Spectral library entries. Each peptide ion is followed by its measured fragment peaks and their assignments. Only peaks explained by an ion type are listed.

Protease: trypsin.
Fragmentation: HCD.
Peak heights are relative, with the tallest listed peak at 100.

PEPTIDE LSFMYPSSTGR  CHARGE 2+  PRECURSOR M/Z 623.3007
120.081; 100 <F immonium> / 86.097; 56 <L/I immonium> / 136.075; 35 <Y immonium> / 604.305; 31 <y6> / 767.371; 12 <y7> / 330.180; 10 <b3-H2O> / 175.118; 10 <y1> / 235.106; 8 <internal SF> / 251.122; 8 <internal FM-CO> / 173.128; 6 <a2> /
183.112; 5 <b2-H2O> / 507.250; 5 <y5> / 898.402; 5 <y8> / 112.087; 4 <R-NH3 immonium> / 104.053; 4 <M immonium> / 587.277; 4 <y6-NH3> / 201.123; 4 <b2> / 279.116; 4 <internal FM> / 158.093; 3 <y1-NH3> / 1132.490; 3 <y10> /
1045.466; 3 <y9> / 302.654; 3 <y6^2> / 207.112; 3 <internal SF-CO> / 366.148; 3 <internal SFM> / 157.097; 2 <internal PS-CO> / 348.191; 2 <b3> / 185.090; 2 <internal PS> / 586.295; 2 <y6-H2O> / 215.113; 2 <y2-NH3>
Probability correct: 99%

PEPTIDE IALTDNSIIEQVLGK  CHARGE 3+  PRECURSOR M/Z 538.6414
204.133; 100 <y2> / 185.128; 82 <b2> / 317.217; 82 <y3> / 157.133; 81 <a2> / 371.191; 77 <internal IEQ> / 129.102; 74 <y1-H2O> / 786.468; 53 <y7> / 673.385; 42 <y6> / 147.112; 42 <y1> / 339.165; 33 <internal EQV-H2O> /
416.285; 32 <y4> / 357.175; 28 <internal EQV> / 470.261; 28 <internal IEQV> / 130.086; 24 <y1-NH3> / 299.098; 20 <internal DNS-H2O> / 186.121; 19 <y2-H2O> / 544.342; 17 <y5> / 331.123; 17 <internal TDN> / 527.321; 14 <y5-NH3> / 298.211; 13 <b3> /
697.348; 12 <b7-H2O> / 698.339; 12 <b7-NH3> / 317.109; 11 <internal DNS>
Probability correct: 99%